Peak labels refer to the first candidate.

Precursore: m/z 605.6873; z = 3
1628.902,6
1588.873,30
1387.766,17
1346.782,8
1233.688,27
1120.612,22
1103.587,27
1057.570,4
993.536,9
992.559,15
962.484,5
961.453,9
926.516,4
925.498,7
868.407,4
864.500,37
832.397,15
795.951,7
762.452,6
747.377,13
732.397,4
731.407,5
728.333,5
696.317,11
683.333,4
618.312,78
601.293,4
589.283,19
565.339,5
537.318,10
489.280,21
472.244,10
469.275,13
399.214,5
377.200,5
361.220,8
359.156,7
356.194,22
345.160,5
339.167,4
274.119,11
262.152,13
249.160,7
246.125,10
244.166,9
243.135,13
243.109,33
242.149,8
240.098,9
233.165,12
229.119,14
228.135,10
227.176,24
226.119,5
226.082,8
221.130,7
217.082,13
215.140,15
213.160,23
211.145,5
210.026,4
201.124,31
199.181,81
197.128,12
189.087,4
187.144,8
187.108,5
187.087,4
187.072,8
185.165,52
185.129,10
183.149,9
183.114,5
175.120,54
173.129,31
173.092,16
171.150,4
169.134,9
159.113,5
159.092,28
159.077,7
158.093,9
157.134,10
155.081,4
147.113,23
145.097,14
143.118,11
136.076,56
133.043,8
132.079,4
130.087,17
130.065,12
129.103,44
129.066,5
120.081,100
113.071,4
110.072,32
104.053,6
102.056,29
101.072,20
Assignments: 147.113 -> y1 +K, 565.339 -> y4 +VYR, 864.500 -> y7 +GLE, 992.559 -> y8 +Q, 1120.612 -> y9 +Q, 1233.688 -> y10 +I, 1346.782 -> y11 +I, 1588.873 -> y13 +NQ, 227.176 -> b2 +LI, 469.275 -> b4 +NQ, 129.103 -> y1-H2O, 130.087 -> y1-NH3, 1103.587 -> y9-NH3, 199.181 -> a2, 356.194 -> int(INQ), 101.072 -> Q immonium, 102.056 -> E immonium, 136.076 -> Y immonium
ID: LINQIIQQGLEVYRK (99%)
PTMs: none
Chemical formula: C82H139N23O23
Matched intensity: 32%
From protein: Alanine--tRNA ligase (Tb06.3D8.610, Q583T3)
Location: 661-675
Organism: Trypanosoma brucei

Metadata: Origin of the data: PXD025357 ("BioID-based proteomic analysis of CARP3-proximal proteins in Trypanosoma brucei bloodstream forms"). Sample origin: Trypanosoma brucei. Experimental condition: material: cells; time: bloodstream form. Protease used: trypsin. Mass spectrometer: Q Exactive. Fragment peaks have been charge-reduced to 1+ wherever their charge could be determined.